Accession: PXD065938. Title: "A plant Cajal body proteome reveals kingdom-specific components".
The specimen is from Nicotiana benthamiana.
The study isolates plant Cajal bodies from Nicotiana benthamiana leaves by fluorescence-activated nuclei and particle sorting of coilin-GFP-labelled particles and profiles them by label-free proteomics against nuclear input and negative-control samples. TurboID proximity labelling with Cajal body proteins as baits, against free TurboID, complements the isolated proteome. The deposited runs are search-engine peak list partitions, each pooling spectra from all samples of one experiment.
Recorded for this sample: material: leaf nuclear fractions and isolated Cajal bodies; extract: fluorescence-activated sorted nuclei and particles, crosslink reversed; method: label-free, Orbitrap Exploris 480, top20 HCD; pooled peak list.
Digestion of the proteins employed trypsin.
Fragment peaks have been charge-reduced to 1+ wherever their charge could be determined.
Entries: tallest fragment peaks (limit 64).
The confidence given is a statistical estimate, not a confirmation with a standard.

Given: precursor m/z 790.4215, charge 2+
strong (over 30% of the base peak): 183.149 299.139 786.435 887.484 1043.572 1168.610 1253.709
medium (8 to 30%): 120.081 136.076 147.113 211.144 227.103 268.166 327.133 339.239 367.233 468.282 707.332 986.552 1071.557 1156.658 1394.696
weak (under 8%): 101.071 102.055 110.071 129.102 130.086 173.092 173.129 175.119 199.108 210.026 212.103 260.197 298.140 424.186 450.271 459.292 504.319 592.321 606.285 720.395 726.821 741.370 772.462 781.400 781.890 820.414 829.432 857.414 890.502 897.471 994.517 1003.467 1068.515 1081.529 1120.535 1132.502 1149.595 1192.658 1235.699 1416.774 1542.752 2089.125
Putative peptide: YYPLGVTPTEAQIK [very strong]
Mods: none; Molecular formula: C74H114N16O22; Calculated mass: 1578.8294 Da; Precursor mass error: -0.6 ppm; Matched intensity: 62%; Bonds covered: 10 of 13; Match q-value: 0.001; Neutral mass: 1578.828 Da
Matched peaks: 101.071 = Q immonium, 102.055 = E immonium, 129.102 = y1-H2O, 130.086 = y1-NH3, 136.076 = Y immonium, 147.113 = y1, 183.149 = internal-PL-CO, 199.108 = internal-TP, 211.144 = internal-PL, 260.197 = y2, 268.166 = internal-PLG, 299.139 = a2, 327.133 = b2, 367.233 = internal-PLGV, 424.186 = b3, 459.292 = y4, 468.282 = internal-PLGVT, 786.435 = y7, 887.484 = y8, 986.552 = y9, 1043.572 = y10, 1156.658 = y11, 1235.699 = y12-H2O, 1253.709 = y12, 1416.774 = y13